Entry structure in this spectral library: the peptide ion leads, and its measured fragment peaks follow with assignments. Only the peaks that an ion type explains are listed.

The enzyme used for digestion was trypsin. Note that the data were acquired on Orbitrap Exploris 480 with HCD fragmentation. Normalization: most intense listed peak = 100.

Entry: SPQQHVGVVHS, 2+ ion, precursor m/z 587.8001
157.096,37 [a2]
185.090,20 [b2]
209.138,8 [HV-CO internal]
225.096,32 [y2-H2O]
226.118,10 [PQ internal]
237.133,16 [HV internal]
243.106,100 [y2]
295.137,11 [b3-H2O]
313.148,8 [b3]
324.166,7 [y3-H2O]
342.172,19 [y3]
354.174,9 [PQQ internal]
367.697,7 [y7^2]
393.223,12 [HVGV internal]
417.216,12 [b8^2]
423.212,6 [y8-NH3^2]
441.204,8 [b4]
480.252,6 [y5-H2O]
486.749,10 [y9-H2O^2]
487.245,22 [y9-NH3^2]
498.263,36 [y5]
526.268,6 [b10-H2O^2]
535.276,37 [b10^2]
544.282,45 [y10^2]
550.272,11 [a5]
560.252,9 [b5-H2O]
578.260,23 [b5]
578.793,33 [parent-H2O^2]
597.330,25 [y6]
677.328,32 [b6]
734.385,52 [y7]
815.409,6 [b8-H2O]
816.402,7 [b8-NH3]
833.419,46 [b8]
844.427,9 [y8-H2O]
845.426,23 [y8-NH3]
862.450,17 [y8]
904.489,12 [a9]
914.480,8 [b9-H2O]
932.486,74 [b9]
973.484,7 [y9-NH3]
990.502,15 [y9]
Estimated probability: 99%

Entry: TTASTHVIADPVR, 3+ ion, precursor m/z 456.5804
185.091,16 [b2-H2O]
186.122,67 [y3^2]
203.101,24 [b2]
371.238,100 [y3]
397.180,18 [ASTH internal]
425.213,6 [STHV internal]
453.758,14 [y8^2]
468.252,13 [y4-H2O]
486.264,10 [y4]
547.799,10 [y10^2]
557.300,29 [y5]
583.319,38 [y11^2]
633.843,15 [y12^2]
670.382,61 [y6]
769.453,45 [y7]
Estimated probability: 99%

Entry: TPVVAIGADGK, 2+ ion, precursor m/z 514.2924
129.101,33 [y1-H2O]
169.132,34 [PV-CO internal]
171.111,63 [a2]
197.127,38 [PV internal]
199.106,38 [b2]
204.132,39 [y2]
298.173,39 [b3]
447.212,38 [y5]
560.297,50 [y6]
631.334,93 [y7]
730.407,100 [y8]
829.468,61 [y9]
Estimated probability: 99%

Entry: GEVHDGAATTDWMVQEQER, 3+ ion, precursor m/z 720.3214
159.090,93 [imm(W)]
175.119,30 [y1]
432.219,16 [y3]
561.258,35 [y4]
666.277,17 [b7]
689.313,100 [y5]
737.324,20 [b8]
788.380,99 [y6]
919.421,33 [y7]
1054.445,69 [b11]
1105.481,21 [y8]
1240.531,41 [b12]
Estimated probability: 99%